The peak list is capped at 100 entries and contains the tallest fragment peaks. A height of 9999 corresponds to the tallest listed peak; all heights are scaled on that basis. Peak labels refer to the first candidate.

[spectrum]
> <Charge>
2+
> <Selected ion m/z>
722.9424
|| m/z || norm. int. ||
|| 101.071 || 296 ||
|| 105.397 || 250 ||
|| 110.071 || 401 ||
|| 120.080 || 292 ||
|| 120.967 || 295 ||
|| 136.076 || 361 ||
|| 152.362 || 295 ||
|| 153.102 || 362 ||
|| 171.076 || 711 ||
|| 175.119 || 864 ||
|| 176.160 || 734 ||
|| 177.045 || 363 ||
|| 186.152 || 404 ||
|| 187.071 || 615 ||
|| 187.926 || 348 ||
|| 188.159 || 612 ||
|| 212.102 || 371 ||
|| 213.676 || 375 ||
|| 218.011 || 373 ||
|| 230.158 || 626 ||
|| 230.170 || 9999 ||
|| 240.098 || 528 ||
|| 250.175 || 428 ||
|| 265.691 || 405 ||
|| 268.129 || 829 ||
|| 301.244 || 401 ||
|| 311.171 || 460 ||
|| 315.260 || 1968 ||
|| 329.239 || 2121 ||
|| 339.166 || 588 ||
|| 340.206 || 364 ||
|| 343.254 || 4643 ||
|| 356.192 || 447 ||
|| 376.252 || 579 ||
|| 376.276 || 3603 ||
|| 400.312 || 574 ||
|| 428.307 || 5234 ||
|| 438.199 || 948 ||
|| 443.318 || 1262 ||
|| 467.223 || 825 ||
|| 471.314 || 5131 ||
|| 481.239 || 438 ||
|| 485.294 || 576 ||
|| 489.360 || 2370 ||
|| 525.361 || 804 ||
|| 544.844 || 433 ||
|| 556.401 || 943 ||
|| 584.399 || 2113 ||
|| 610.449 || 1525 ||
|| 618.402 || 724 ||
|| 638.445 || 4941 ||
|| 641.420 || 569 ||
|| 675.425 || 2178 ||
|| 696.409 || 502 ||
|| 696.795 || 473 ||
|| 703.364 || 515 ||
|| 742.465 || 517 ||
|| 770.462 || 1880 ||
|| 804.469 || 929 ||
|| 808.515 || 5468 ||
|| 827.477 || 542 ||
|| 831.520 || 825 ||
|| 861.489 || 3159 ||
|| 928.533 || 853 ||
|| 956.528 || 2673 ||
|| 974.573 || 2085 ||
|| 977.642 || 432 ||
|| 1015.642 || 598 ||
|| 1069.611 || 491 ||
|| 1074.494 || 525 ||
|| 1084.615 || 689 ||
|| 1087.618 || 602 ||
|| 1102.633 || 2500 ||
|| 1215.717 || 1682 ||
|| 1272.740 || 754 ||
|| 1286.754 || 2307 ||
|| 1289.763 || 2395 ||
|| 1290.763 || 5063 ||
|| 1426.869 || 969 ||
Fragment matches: 376.276 y1+ +K(tmt), 489.360 y2+ +L, 618.402 y3+ +E, 675.425 y4+ +G, 804.469 y5+ +E, 861.489 y6+ +G, 974.573 y7+ +L, 1102.633 y8+ +Q, 343.254 b1+ +(tmt)-L, 471.314 b2+ +Q, 584.399 b3+ +L, 641.420 b4+ +G, 770.462 b5+ +E, 827.477 b6+ +G, 956.528 b7+ +E, 1069.611 b8+ +L, 1084.615 y8-H2O+, 315.260 a1+, 443.318 a2+, 556.401 a3+, 742.465 a5+, 928.533 a7+, 101.071 imm(Q), 230.170 whole tag
Candidates, best first: {"(tmt)-LQLGEGELK(tmt)": "99%"}
PTMs: a TMT 6/10/11-plex tag on the N-terminus and a TMT 6/10/11-plex tag on K9
Chemical formula: C59[13C]8H115N13[15N]2O19
Precursor error: -0.0 ppm
Share of listed intensity explained: 49%
Bonds covered: 8 of 8
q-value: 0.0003

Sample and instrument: Origin (species): Canis lupus familiaris. The peptides come from proteins digested with trypsin. Which instrument? Orbitrap Fusion Lumos.